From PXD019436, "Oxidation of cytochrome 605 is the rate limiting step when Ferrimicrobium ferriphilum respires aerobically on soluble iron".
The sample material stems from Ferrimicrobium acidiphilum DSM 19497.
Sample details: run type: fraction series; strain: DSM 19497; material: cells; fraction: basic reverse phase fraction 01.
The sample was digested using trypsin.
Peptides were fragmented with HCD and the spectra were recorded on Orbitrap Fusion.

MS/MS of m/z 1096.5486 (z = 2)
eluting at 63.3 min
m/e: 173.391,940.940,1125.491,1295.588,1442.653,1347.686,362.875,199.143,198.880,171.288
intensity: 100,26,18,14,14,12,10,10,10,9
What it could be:
1. VVLPLDIM(+15.99)GLATGDSFGEGER, 55%
Fragment assignments: b2 at 199.143 | y18^2+ at 940.940 | y11 at 1125.491 | y13 at 1295.588